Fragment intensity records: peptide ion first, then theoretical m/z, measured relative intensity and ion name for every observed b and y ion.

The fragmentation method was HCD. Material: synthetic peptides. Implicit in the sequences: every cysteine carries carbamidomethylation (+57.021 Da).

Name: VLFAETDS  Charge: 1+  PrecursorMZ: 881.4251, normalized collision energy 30
106.0499 -- 3 y1
213.1598 -- 100 b2
221.0768 -- 13 y2
322.1245 -- 22 y3
360.2282 -- 77 b3
431.2653 -- 31 b4
451.1671 -- 10 y4
522.2042 -- 7 y5
560.3079 -- 13 b5
669.2726 -- 7 y6

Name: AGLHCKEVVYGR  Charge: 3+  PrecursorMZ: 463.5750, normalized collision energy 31
129.0659 -- 4 b2
175.1190 -- 13 y1
198.1055 -- 2 y3 2+
232.1404 -- 15 y2
242.1499 -- 3 b3
247.6397 -- 2 y4 2+
334.1709 -- 6 b6 2+
379.2088 -- 10 b4
395.2037 -- 100 y3
398.6922 -- 25 b7 2+
448.2263 -- 17 b8 2+
494.2722 -- 95 y4
497.7606 -- 2 b9 2+
505.7580 -- 9 y8 2+
539.2395 -- 8 b5
574.2875 -- 27 y9 2+
593.3406 -- 44 y5
630.8295 -- 4 y10 2+
659.3403 -- 11 y11 2+
667.3344 -- 10 b6
722.3832 -- 24 y6
796.3770 -- 11 b7
850.4781 -- 10 y7
895.4454 -- 8 b8
1010.5088 -- 12 y8

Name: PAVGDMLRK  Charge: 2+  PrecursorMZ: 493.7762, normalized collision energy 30
147.1128 -- 14 y1
169.0972 -- 95 b2
268.1656 -- 21 b3
303.2139 -- 4 y2
325.1870 -- 4 b4
360.1971 -- 1 y6 2+
409.7313 -- 17 y7 2+
416.2980 -- 1 y3
420.7234 -- 2 b8 2+
440.2140 -- 7 b5
445.2498 -- 13 y8 2+
547.3384 -- 23 y4
662.3654 -- 12 y5
719.3868 -- 86 y6
818.4553 -- 100 y7
889.4924 -- 56 y8